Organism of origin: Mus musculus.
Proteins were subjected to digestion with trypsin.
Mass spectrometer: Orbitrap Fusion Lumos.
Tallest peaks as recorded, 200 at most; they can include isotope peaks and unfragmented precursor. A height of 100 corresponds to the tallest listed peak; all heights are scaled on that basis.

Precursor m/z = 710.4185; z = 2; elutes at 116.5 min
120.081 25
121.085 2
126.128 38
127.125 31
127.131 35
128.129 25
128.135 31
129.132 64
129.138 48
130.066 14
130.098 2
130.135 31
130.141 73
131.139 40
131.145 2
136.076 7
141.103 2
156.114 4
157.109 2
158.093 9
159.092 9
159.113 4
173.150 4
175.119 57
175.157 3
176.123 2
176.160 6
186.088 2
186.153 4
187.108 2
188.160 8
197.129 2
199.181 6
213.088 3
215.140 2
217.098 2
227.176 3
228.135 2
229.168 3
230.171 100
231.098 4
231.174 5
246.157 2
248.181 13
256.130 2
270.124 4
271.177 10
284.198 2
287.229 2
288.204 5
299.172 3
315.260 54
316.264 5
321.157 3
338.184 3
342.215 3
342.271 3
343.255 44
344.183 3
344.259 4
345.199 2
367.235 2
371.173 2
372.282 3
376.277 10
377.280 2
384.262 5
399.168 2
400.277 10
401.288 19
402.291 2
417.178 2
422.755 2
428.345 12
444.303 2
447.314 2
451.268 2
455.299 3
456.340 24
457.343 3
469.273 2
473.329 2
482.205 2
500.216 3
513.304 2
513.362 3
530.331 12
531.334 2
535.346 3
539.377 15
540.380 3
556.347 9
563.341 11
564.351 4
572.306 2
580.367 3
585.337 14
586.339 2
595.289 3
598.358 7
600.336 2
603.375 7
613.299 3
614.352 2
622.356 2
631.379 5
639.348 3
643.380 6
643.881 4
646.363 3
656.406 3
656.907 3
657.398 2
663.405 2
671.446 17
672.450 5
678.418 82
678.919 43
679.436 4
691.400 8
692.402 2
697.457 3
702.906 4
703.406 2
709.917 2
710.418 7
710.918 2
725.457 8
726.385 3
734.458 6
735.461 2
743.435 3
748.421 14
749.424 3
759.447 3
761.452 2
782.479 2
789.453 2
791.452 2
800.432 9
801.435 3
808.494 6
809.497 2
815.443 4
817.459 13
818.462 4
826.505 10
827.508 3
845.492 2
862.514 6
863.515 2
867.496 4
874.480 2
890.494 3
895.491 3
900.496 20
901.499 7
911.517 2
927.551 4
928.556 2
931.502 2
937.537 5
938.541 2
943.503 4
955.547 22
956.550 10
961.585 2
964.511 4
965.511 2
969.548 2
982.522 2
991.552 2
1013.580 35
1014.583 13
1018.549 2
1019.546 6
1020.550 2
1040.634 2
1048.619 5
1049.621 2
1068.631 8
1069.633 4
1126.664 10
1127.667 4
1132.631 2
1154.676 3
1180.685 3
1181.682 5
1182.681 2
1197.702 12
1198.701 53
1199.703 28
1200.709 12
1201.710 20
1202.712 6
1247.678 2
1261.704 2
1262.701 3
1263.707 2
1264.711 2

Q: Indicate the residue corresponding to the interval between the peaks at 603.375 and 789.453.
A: Observed difference: 186.078. Matching residue: tryptophan (W). Residue mass: 186.079.

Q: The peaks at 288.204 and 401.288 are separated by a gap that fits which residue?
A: Between the peaks lies a gap of 113.084, matching leucine or isoleucine (L/I), for which the residue mass is 113.084.

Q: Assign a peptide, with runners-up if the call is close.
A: (+229.16)-ILM(+15.99)WTELIR
Confidence: 99%

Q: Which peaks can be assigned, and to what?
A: {"126.128": "tag reporter", "127.125": "tag reporter", "127.131": "tag reporter", "128.129": "tag reporter", "128.135": "tag reporter", "129.132": "tag reporter", "129.138": "tag reporter", "130.135": "tag reporter", "130.141": "tag reporter", "131.139": "tag reporter", "131.145": "tag reporter", "157.109": "y1-H2O", "158.093": "y1-NH3", "159.092": "imm W", "175.119": "y1", "176.123": "y1 13C", "230.171": "intact tag", "231.174": "intact tag 13C", "271.177": "y2-NH3", "288.204": "y2", "315.260": "a1", "316.264": "a1 13C", "343.255": "b1", "344.183": "int(TEL)", "344.259": "b1 13C", "384.262": "y3-NH3", "399.168": "int(WTE-H2O)", "401.288": "y3", "402.291": "y3 13C", "417.178": "int(WTE)", "428.345": "a2", "456.340": "b2", "457.343": "b2 13C", "513.304": "y4-NH3", "530.331": "y4", "531.334": "y4 13C", "539.377": "b3-CH4SO", "540.380": "b3-CH4SO 13C", "603.375": "b3", "614.352": "y5-NH3", "631.379": "y5", "678.418": "prec-CH4SO²⁺", "678.919": "prec-CH4SO²⁺ 13C", "710.418": "prec²⁺", "710.918": "prec²⁺ 13C", "725.457": "b4-CH4SO", "789.453": "b4", "800.432": "y6-NH3", "801.435": "y6-NH3 13C", "817.459": "y6", "818.462": "y6 13C", "826.505": "b5-CH4SO", "827.508": "b5-CH4SO 13C", "900.496": "y7-CH4SO", "901.499": "y7-CH4SO 13C", "955.547": "b6-CH4SO", "956.550": "b6-CH4SO 13C", "991.552": "a6", "1013.580": "y8-CH4SO", "1014.583": "y8-CH4SO 13C", "1019.546": "b6", "1020.550": "b6 13C", "1068.631": "b7-CH4SO", "1069.633": "b7-CH4SO 13C", "1132.631": "b7"}

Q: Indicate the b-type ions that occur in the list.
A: b1, b2, b3, b4, b6 and b7.

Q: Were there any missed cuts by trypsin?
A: No missed cleavages.

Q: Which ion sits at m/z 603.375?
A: For m/z 603.375, the assignment is b3: the first 3 residues (ILM), charge 1+.